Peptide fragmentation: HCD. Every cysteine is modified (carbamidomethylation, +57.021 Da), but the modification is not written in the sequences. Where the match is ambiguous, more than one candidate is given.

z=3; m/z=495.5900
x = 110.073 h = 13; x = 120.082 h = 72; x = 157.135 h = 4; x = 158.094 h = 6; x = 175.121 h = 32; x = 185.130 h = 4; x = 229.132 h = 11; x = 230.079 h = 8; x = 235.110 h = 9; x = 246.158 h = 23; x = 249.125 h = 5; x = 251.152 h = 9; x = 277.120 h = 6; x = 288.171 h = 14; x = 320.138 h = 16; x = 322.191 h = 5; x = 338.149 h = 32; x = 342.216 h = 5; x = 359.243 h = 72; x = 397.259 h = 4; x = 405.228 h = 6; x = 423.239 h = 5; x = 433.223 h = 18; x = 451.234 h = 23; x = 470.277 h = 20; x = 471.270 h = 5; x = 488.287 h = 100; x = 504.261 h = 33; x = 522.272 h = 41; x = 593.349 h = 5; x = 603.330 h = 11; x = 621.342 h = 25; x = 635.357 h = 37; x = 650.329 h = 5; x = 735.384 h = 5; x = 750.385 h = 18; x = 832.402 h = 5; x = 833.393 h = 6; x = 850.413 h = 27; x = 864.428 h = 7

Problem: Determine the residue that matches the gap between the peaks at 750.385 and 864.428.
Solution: For a gap of 114.043, the match is asparagine (N), with residue mass 114.043.

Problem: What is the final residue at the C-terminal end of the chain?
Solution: R, that is, arginine.

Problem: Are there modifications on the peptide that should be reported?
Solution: No, none to report.

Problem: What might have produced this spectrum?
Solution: EAHLAVNDFELAR [0.99]

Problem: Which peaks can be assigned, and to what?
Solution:
- 110.073: immonium H
- 120.082: immonium F
- 157.135: internal LA-28
- 158.094: y1-17
- 175.121: y1
- 185.130: internal LA
- 229.132: y2-17
- 230.079: internal ND
- 246.158: y2
- 249.125: internal FE-28
- 251.152: internal HL
- 277.120: internal FE
- 320.138: b3-18
- 322.191: internal AHL
- 338.149: b3
- 342.216: y3-17
- 359.243: y3
- 423.239: a4
- 433.223: b4-18
- 451.234: b4
- 470.277: y4-18
- 488.287: y4
- 504.261: b5-18
- 522.272: b5
- 593.349: a6
- 603.330: b6-18
- 621.342: b6
- 635.357: y5
- 735.384: b7
- 750.385: y6
- 832.402: b8-18
- 833.393: b8-17
- 850.413: b8
- 864.428: y7

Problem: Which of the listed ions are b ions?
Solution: b3, b4, b5, b6, b7 and b8.

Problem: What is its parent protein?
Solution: Peptidyl-prolyl cis-trans isomerase FKBP4 (FKBP4, Q02790), residues 361 to 373.

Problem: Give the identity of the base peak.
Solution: The signal at m/z 488.287 is annotated y4: the last 4 residues (ELAR), charge 1+.

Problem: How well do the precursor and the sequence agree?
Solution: Theoretical m/z = 495.5879, thus error = +4.2 ppm.